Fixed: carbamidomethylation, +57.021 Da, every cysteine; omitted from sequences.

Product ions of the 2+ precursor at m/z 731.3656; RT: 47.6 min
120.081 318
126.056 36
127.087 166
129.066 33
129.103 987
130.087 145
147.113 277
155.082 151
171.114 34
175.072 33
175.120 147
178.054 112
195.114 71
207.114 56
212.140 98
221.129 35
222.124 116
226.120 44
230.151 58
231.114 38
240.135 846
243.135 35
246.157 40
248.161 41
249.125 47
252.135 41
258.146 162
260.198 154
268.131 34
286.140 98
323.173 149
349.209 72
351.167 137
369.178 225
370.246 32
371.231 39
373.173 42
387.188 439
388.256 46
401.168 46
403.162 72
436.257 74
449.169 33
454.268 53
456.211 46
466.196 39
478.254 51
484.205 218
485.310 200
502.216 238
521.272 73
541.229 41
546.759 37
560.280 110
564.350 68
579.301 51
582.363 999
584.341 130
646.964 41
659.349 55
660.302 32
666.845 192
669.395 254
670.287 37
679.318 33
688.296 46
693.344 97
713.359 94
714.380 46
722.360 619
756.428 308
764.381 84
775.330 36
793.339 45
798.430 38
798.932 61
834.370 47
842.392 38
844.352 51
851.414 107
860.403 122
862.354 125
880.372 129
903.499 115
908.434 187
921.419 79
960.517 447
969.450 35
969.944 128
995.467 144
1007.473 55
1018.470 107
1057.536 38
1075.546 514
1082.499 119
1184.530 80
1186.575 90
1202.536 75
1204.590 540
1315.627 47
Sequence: EKEN(+0.98)GFSSPPQIK, very high, 99%
Formula: C64H100N16O23
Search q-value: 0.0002
Protein: DNA topoisomerase 1 (TOP1, P11387)
Location: 105-117
Protein's organism: Homo sapiens
Interpreted peaks: 147.11 = y1+, 260.20 = y2+, 388.26 = y3+, 485.31 = y4+, 582.36 = y5+, 669.40 = y6+, 756.43 = y7+, 903.50 = y8+, 960.52 = y9+, 1075.55 = y10+, 1204.59 = y11+, 666.85 = y12++, 258.15 = b2+, 387.19 = b3+, 502.22 = b4+, 793.34 = b7+, 880.37 = b8+, 1202.54 = b11+, 1315.63 = b12+, 129.10 = y1-H2O+, 130.09 = y1-NH3+, 370.25 = y3-H2O+, 371.23 = y3-NH3+, 1057.54 = y10-H2O+, 1186.58 = y11-H2O+, 240.14 = b2-H2O+, 369.18 = b3-H2O+, 484.21 = b4-H2O+, 541.23 = b5-H2O+, 688.30 = b6-H2O+, 775.33 = b7-H2O+, 862.35 = b8-H2O+, 1184.53 = b11-H2O+, 230.15 = a2+, 722.36 = precursor-H2O++, 175.07 = int(SS), 195.11 = int(PP), 226.12 = int(PQ), 323.17 = int(PPQ), 373.17 = int(KEN(+0.98)), 436.26 = int(PPQI), 449.17 = int(EN(+0.98)GF), 120.08 = imm. F

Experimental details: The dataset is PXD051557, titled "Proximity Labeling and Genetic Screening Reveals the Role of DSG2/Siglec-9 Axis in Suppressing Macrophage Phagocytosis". Sample source (organism): Homo sapiens. Protein digestion was performed with trypsin. Mass spectrometer Q Exactive, fragmentation HCD.